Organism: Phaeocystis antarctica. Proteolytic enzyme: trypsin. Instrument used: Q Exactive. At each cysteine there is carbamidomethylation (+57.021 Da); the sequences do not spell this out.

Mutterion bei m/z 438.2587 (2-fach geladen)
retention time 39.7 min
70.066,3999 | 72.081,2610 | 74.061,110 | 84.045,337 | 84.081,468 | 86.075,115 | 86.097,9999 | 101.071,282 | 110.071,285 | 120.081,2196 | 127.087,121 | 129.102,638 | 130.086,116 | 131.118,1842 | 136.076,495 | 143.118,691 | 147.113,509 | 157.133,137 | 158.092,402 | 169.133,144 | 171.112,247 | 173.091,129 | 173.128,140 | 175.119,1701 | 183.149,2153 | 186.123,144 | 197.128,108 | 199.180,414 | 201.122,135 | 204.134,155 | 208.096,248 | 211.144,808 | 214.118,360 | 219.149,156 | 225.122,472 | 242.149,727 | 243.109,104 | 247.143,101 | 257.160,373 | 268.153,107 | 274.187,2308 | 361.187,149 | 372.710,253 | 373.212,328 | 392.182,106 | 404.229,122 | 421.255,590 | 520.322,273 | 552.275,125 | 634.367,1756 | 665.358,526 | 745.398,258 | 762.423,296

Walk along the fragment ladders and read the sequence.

Taking the precursor at m/z 438.2587 with its charge of 2+, we get a neutral mass of 874.503 Da.

Here is the y series, read from the C-terminus and starting from water plus a proton (19.018):
y1 175.119: +156.101 = R
y2 274.187: +99.068 = V
y3 421.255: +147.068 = F
y4 520.322: +99.067 = V
y5 634.367: +114.045 = N
y6 762.423: +128.056 = Q
Gap between the last y ion and the whole peptide (MH+): 113.09 = L/I

The matching sequence is LQNVFVR, which has a calculated mass of 874.502 Da. The steps do not tell L from I, so the letters chosen there are not shown by the ladders.

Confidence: 0.99
Peak assignments: 72.081 = immonium V | 84.045 = immonium Q-17 | 86.097 = immonium L/I | 101.071 = immonium Q | 120.081 = immonium F | 158.092 = y1-17 | 175.119 = y1 | 186.123 = internal NV-28 | 214.118 = internal NV | 219.149 = internal VF-28 | 225.122 = b2-17 | 242.149 = b2 | 243.109 = internal QN | 247.143 = internal VF | 257.160 = y2-17 | 274.187 = y2 | 361.187 = internal NVF | 404.229 = y3-17 | 421.255 = y3 | 520.322 = y4 | 634.367 = y5 | 745.398 = y6-17 | 762.423 = y6